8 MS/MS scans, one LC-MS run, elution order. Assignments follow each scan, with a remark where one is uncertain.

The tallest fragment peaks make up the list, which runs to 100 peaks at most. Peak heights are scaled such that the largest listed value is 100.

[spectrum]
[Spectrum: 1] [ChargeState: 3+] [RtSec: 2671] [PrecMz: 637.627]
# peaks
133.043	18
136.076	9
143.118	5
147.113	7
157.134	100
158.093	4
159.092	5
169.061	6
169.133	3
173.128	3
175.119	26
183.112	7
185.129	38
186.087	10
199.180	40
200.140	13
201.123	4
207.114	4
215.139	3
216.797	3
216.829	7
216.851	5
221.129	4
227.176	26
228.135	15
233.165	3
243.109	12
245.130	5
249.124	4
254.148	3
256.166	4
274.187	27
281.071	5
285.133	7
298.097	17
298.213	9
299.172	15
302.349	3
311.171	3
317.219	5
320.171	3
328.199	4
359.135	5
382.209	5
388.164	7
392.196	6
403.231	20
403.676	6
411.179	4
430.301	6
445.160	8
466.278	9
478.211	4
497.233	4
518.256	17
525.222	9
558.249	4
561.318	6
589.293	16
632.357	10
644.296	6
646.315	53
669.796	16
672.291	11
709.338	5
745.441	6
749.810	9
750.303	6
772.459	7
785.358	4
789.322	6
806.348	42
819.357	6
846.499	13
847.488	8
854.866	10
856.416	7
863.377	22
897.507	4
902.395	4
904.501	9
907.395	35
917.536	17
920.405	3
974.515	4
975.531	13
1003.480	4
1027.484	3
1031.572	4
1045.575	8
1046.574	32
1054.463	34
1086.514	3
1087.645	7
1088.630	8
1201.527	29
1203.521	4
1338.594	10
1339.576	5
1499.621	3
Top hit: ALNLC[+57.0215]HFFTC[+57.0215]GADEVR at M+1
ID confidence: 99%
Matched peaks:
Imm-C(cam)	133.043
a2	157.134
y1-NH3	158.093
y1	175.119
b2	185.129
int LN-CO	200.140
int FT-CO	221.129
int LN	228.135
int FT	249.124
y2	274.187
int HF	285.133
int C[+57.0215]H	298.097
b3	299.172
int NLC[+57.0215]	388.164
y3	403.231
y7++	403.676
int LC[+57.0215]H	411.179
y4	518.256
int NLC[+57.0215]H	525.222
int LC[+57.0215]HF	558.249
y5	589.293
y6	646.315
y11++	669.796
b6	709.338
y12++	749.810
y7-NH3	789.322
y7	806.348
y14-NH3++	854.866
b7	856.416
y14++	863.377
y8	907.395
b8	1003.480
y9	1054.463
b9-H2O	1086.514
y10	1201.527
y11	1338.594

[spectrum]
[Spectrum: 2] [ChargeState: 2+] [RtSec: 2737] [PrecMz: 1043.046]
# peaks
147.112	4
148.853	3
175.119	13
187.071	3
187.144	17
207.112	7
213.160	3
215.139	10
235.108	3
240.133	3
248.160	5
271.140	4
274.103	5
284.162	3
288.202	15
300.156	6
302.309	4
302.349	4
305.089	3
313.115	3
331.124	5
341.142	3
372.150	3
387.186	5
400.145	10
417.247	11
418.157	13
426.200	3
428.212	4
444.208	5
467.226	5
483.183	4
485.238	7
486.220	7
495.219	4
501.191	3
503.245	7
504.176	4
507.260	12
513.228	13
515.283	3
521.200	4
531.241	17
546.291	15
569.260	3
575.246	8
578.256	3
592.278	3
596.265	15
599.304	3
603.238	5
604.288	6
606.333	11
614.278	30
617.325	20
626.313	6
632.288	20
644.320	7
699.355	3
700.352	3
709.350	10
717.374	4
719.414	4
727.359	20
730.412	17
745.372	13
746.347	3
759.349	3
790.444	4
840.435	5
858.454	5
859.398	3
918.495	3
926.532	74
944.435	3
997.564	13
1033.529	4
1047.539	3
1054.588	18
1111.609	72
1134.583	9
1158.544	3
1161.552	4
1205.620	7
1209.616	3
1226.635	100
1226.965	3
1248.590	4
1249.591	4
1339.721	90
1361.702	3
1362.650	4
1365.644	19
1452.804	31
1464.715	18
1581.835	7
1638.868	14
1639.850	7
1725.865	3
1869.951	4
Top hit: TLSGSGEIIDGGAPVLAEEIR at M+1
ID confidence: 99%
Matched peaks:
y1	175.119
int GE	187.071
a2	187.144
int VL	213.160
b2	215.139
int SGE	274.103
b3-H2O	284.162
y2	288.202
int GEI	300.156
int GSGE	331.124
int SGEI	387.186
y3	417.247
b5-H2O	428.212
b6-H2O	485.238
b6	503.245
y4	546.291
a7	604.288
b7-H2O	614.278
y5	617.325
b7	632.288
a8	717.374
b8-H2O	727.359
y6	730.412
b8	745.372
b9	858.454
y8	926.532
y9	997.564
y10	1054.588
y11	1111.609
y12-NH3	1209.616
y12	1226.635
y13	1339.721
y14	1452.804
y15	1581.835
y16	1638.868
y19	1869.951

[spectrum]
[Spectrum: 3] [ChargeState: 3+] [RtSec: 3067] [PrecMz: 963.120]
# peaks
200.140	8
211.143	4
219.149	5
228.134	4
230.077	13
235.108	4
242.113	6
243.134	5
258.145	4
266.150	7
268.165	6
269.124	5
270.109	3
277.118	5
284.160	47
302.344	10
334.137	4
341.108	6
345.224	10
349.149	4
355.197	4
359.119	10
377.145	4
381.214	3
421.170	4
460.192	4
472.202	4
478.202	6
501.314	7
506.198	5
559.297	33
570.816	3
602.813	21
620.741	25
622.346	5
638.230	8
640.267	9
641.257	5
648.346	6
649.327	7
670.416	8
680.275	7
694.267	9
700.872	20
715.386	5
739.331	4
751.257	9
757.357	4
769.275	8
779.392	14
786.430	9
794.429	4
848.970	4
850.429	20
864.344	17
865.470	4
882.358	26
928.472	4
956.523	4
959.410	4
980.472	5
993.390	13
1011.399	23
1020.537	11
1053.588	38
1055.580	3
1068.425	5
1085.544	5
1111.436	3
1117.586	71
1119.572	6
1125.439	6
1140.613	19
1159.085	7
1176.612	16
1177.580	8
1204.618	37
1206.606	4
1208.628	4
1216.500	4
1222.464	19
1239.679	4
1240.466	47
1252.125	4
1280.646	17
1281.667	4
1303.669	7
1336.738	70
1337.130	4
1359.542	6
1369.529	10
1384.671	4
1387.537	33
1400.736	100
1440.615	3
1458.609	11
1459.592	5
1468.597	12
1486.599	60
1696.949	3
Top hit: EGGPHC[+57.0215]MLEGGDFVPVSPGLAMM[+15.9949]GVGLR at M+1
ID confidence: 95%
Matched peaks:
int GGD	230.077
int SPG	242.113
int LE	243.134
int PVS-H2O	266.150
int PGL	268.165
int PVS	284.160
y3	345.224
int SPGL	355.197
int EGGD	359.119
int GGDF	377.145
int PVSP	381.214
b5-H2O	460.192
b5	478.202
y5	501.314
b9++	506.198
y11++	559.297
y12-CH4SO++	570.816
y12++	602.813
b12++	620.741
b6	638.230
y6	648.346
b13++	694.267
y14++	700.872
y7-CH4SO	715.386
b7-H2O	751.257
b7	769.275
y7	779.392
y8-CH4SO	786.430
y8	850.429
b8-H2O	864.344
b8	882.358
b9-H2O	993.390
b9	1011.399
y10	1020.537
y11-CH4SO	1053.588
b10	1068.425
y11	1117.586
b11	1125.439
y12-CH4SO	1140.613
y12	1204.618
b12-H2O	1222.464
y13-CH4SO	1239.679
b12	1240.466
y13	1303.669
y14-CH4SO	1336.738
a13	1359.542
b13-H2O	1369.529
b13	1387.537
y14	1400.736
a14	1458.609
b14-H2O	1468.597
b14	1486.599

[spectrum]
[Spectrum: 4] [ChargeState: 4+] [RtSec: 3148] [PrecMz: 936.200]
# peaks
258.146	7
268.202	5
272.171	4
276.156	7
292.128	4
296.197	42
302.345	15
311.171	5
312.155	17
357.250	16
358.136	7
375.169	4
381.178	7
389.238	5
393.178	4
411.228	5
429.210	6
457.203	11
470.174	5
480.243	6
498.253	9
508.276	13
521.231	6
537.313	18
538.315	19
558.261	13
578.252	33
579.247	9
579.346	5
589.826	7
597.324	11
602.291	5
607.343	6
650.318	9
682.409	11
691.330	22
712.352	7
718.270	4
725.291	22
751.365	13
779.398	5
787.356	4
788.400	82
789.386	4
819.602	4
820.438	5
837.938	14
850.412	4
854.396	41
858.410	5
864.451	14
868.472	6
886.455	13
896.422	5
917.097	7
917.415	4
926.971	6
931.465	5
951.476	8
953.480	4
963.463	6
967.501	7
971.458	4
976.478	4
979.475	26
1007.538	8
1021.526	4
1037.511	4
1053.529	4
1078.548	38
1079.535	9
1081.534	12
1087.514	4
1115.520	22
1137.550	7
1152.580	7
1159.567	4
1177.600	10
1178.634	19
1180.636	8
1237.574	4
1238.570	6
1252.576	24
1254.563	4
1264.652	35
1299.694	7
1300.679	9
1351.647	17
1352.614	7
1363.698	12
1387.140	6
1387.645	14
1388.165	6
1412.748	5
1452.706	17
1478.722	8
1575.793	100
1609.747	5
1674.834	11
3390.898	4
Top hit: NENVYDLNFKDPENPN[+0.9840]KVSGAELANIYLGWC[+57.0215]R at M+1
ID confidence: 55%
Runners-up: NENVYDLNFKDPEN[+0.9840]PNKVSGAELANIYLGWC[+57.0215]R at M+1, probability 35%
Matched peaks (first sequence):
b3	358.136
a4	429.210
b4	457.203
y3	521.231
y4	578.252
y5	691.330
b6-NH3	718.270
y6	854.396
y17-H2O++	967.501
y17++	976.478
y8	1081.534
y20-H2O++	1137.550
y9	1152.580
b10	1237.574
b22++	1238.570
y22++	1252.576
b11	1352.614
b25++	1387.645
y14	1609.747

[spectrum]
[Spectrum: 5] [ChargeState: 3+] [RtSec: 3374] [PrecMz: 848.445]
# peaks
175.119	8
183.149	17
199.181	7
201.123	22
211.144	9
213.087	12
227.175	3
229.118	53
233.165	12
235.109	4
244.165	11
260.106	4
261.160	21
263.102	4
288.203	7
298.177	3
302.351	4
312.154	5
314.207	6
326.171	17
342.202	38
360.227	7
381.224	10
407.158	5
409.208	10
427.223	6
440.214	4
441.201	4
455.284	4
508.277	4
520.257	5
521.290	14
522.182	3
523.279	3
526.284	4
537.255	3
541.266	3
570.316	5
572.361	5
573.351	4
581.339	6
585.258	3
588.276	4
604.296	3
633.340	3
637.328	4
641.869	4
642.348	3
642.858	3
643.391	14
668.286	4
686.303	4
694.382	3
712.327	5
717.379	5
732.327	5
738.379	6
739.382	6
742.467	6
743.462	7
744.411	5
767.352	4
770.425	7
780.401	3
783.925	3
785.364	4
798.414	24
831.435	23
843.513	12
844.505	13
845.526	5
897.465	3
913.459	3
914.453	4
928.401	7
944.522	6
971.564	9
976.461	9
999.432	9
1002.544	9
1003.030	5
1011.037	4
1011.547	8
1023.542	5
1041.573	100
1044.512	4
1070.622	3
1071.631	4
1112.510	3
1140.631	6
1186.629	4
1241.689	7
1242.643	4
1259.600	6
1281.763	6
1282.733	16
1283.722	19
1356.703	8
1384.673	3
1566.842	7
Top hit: VELLDFGSDPLDTVPISYSLHPK at M+1
ID confidence: 99%
Matched peaks:
int PL-CO	183.149
int LL-CO	199.181
a2	201.123
int PL	211.144
int DP	213.087
int LL	227.175
b2	229.118
int DF-CO	235.109
y2	244.165
int DF	263.102
int TVP	298.177
a3	314.207
int DPL	326.171
b3	342.202
y3	381.224
int DFGS	407.158
int DPLD	441.201
b4	455.284
y9++	521.290
int PLDTV	526.284
b5	570.316
y5	581.339
b6	717.379
y6	744.411
y14++	783.925
y7	831.435
y17++	913.459
y8	944.522
b9	976.461
y9	1041.573
y19++	1044.512
y10	1140.631
y11	1241.689
y12	1356.703
b13-H2O	1384.673
y14	1566.842

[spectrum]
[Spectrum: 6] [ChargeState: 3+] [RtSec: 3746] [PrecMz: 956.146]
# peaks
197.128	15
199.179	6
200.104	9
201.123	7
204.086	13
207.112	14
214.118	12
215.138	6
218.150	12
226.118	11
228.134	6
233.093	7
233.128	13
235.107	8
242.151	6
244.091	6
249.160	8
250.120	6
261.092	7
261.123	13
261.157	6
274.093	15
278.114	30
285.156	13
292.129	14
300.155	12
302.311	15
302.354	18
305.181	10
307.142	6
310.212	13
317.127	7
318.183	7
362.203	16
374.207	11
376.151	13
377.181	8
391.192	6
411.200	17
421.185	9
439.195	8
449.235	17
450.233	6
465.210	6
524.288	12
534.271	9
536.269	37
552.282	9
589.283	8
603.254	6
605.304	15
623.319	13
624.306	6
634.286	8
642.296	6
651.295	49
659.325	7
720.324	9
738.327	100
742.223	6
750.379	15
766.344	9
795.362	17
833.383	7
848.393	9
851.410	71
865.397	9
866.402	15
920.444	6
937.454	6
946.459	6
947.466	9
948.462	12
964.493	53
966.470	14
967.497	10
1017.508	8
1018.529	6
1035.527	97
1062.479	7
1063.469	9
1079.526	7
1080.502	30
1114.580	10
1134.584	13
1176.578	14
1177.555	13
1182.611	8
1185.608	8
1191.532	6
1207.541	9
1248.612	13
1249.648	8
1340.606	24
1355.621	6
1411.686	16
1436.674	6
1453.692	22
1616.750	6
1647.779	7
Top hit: SFGFLAGDAVDPYLYNVALLSDSSGSAK at M+2
ID confidence: 99%
Matched peaks:
y2-NH3	201.123
a2	207.112
int NV	214.118
y2	218.150
int PY-CO	233.128
b2	235.107
int LAG	242.151
int AGD	244.091
int YN-CO	250.120
int PY	261.123
int FL	261.157
int YN	278.114
int NVA	285.156
b3	292.129
y3	305.181
int GFL	318.183
y4	362.203
int PYL	374.207
int DPY	376.151
int YNV	377.181
a4	411.200
b4-H2O	421.185
b4	439.195
y5	449.235
a5	524.288
b5-H2O	534.271
y6	536.269
b5	552.282
b6-H2O	605.304
b6	623.319
y7	651.295
y8-H2O	720.324
y8	738.327
int PYLYNV	750.379
b8	795.362
b9-H2O	848.393
y9	851.410
b9	866.402
b10-H2O	947.466
b10-H2O M+1	948.462
y10	964.493
y11-H2O	1017.508
y11	1035.527
b11-H2O	1062.479
b11	1080.502
y12	1134.584
b12	1177.555
b13	1340.606
y14	1411.686
b14	1453.692
b15	1616.750

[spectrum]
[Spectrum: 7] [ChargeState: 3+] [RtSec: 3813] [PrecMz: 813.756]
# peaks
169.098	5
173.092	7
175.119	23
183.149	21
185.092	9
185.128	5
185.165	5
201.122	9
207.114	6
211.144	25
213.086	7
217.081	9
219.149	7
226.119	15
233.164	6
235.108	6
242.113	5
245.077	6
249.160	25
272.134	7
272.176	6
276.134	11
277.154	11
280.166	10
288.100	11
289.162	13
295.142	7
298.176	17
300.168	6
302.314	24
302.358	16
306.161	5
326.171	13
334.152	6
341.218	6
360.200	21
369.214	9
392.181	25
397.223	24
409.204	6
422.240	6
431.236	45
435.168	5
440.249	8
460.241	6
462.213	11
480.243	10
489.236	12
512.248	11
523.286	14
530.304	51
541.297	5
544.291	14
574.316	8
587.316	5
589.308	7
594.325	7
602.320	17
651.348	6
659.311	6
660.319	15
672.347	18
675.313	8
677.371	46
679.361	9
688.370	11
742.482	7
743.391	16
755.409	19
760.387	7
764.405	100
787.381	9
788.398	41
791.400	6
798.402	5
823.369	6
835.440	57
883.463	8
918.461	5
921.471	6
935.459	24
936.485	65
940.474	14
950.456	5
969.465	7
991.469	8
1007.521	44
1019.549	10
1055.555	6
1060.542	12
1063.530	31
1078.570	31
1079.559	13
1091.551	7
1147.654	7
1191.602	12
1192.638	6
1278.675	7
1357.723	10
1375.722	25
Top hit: IYDPLWFQPSLAATASFVAANR at M+1
ID confidence: 99%
Matched peaks:
int AT	173.092
y1	175.119
int PL-CO	183.149
int PS	185.092
int LA	185.128
int SL	201.122
int SF-CO	207.114
int PL	211.144
int DP	213.086
int QP	226.119
int SF	235.108
a2	249.160
y2-NH3	272.134
int LW-CO	272.176
int FQ	276.134
b2	277.154
int PSL-H2O	280.166
y2	289.162
int PSL	298.176
int LW	300.168
int WF-CO	306.161
int DPL	326.171
int WF	334.152
y3	360.200
int PSLA	369.214
b3	392.181
int PLW	397.223
y4	431.236
int PSLAA	440.249
y9-NH3++	460.241
int WFQ	462.213
b4	489.236
int DPLW	512.248
y5	530.304
int PSLAAT	541.297
int PLWF	544.291
y12-H2O++	587.316
b5	602.320
int PLWFQ	672.347
y6	677.371
y14-H2O++	679.361
y14++	688.370
y15-H2O++	743.391
y7	764.405
b6	788.398
y8	835.440
b7	935.459
y9	936.485
y10	1007.521
y11-H2O	1060.542
b8	1063.530
y11	1078.570
y13	1278.675
y14-H2O	1357.723
y14	1375.722

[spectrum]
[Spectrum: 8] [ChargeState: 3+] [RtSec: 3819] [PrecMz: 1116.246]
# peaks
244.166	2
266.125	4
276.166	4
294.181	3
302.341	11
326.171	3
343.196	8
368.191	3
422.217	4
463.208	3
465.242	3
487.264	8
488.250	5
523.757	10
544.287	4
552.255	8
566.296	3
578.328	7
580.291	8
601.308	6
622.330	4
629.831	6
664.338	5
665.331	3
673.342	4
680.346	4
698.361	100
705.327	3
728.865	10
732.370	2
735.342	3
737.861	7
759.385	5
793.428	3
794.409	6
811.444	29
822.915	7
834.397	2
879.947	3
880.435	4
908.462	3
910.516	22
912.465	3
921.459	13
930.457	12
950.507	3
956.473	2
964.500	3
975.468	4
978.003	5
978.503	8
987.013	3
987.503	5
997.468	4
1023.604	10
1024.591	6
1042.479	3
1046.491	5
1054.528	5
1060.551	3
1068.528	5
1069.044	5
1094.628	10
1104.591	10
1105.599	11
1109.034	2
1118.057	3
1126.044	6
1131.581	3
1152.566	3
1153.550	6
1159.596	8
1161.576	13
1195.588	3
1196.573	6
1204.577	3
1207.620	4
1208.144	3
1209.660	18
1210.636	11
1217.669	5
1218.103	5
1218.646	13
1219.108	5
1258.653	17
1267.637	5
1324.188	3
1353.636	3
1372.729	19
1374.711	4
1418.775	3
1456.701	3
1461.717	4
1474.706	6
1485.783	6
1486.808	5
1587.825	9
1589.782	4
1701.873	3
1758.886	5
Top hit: GAHGVTVHTDALVSEIGNTLYDAIVLPGGPGWK at M+2
ID confidence: 99%
Matched peaks:
b3	266.125
b5	422.217
y4	487.264
b11++	523.757
y5	544.287
int PGGPGW	552.255
b12++	580.291
y6	601.308
b7	622.330
b13++	629.831
b14-H2O++	664.338
b14++	673.342
y7	698.361
b15-H2O++	728.865
b15++	737.861
b8	759.385
b16++	794.409
y8	811.444
b17++	822.915
b18++	879.947
y9	910.516
b19-H2O++	921.459
b19++	930.457
b10	975.468
b20-H2O++	978.003
b20-NH3++	978.503
b20++	987.013
y10	1023.604
b11	1046.491
b21++	1068.528
y11	1094.628
b22++	1126.044
a12	1131.581
b23-H2O++	1152.566
b12	1159.596
b23++	1161.576
y12	1209.660
b24++	1218.103
b13	1258.653
b25++	1267.637
b26++	1324.188
y13	1372.729
b15-H2O	1456.701
b15	1474.706
y14	1485.783
b16	1587.825
b18	1758.886

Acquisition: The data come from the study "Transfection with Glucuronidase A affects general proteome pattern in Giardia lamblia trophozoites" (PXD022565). Sample organism: Giardia duodenalis assemblage B. Experimental condition: strain: WBC6; material: trophozoites; genotype: wild type (untransfected); medium: modified TYI-S-33. Proteins were cut into peptides with trypsin. Fragmentation was carried out by HCD, with Q Exactive HF as the instrument.